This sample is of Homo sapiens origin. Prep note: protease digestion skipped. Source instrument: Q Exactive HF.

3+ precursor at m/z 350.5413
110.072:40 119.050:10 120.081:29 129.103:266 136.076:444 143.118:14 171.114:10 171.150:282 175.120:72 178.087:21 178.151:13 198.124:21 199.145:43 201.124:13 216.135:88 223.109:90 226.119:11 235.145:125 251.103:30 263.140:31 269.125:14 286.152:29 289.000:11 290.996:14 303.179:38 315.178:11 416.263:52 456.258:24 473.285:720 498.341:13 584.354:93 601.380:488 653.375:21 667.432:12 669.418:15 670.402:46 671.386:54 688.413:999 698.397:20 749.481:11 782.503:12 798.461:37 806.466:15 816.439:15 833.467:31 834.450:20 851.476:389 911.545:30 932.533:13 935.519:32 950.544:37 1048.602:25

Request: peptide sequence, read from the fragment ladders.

The precursor ion at m/z 350.5413 carries charge 3+, so its neutral mass is 1048.602 Da.

Stepping through the y ions from the C-terminus, beginning from water plus a proton (19.018):
y1 175.120: +156.102 = R
y2 303.179: +128.059 = Q
y3 416.263: +113.084 = L/I
y4 473.285: +57.022 = G
y5 601.380: +128.095 = K
y6 688.413: +87.033 = S
y7 851.476: +163.063 = Y
y8 950.544: +99.068 = V
Delta mass, final y ion to intact peptide (MH+): 99.07 = V

The peptide that matches is VVYSKGLQR, with a calculated mass of 1048.603 Da. These steps cannot tell L from I.

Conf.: 0.99
Annotation: Imm-Y (136.076) | internal GL-CO (143.118) | internal GL (171.114) | a2 (171.150) | y1 (175.120) | internal SK-H2O (198.124) | b2 (199.145) | internal SK (216.135) | internal YS-CO (223.109) | internal VY-CO (235.145) | internal YS (251.103) | internal VY (263.140) | y2-NH3 (286.152) | y2 (303.179) | y3 (416.263) | y4-NH3 (456.258) | y4 (473.285) | y5-NH3 (584.354) | y5 (601.380) | y6-H2O (670.402) | y6-NH3 (671.386) | y6 (688.413) | y7-H2O (833.467) | y7-NH3 (834.450) | y7 (851.476) | y8-H2O (932.533) | y8 (950.544)